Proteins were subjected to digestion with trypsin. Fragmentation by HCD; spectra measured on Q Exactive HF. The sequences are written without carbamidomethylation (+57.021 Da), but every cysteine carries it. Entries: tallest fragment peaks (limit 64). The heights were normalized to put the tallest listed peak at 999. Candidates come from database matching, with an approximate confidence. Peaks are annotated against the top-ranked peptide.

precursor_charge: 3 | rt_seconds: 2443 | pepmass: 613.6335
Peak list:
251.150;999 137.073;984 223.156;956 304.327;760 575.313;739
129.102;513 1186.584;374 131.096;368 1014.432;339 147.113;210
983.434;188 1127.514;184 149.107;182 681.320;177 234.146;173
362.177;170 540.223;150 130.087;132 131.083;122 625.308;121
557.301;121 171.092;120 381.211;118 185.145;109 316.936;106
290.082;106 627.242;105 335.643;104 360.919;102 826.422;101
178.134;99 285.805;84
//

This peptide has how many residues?
15 residues long.

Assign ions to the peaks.
m/z 147.11: y1
m/z 234.15: y2
m/z 381.21: y3
m/z 575.31: y5
m/z 1186.58: y10
m/z 251.15: b2
m/z 540.22: b4
m/z 681.32: b11(2+)
m/z 129.10: y1-H2O
m/z 130.09: y1-NH3
m/z 557.30: y5-H2O
m/z 362.18: b3-H2O
m/z 223.16: a2
m/z 290.08: internal-EC

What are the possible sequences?
HLECIPNERDPPFSK (confidence 0.99)

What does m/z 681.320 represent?
Ion: b11(2+). m/z: 681.320. Corresponds to the first 11 residues (HLECIPNERDP), charge 2+.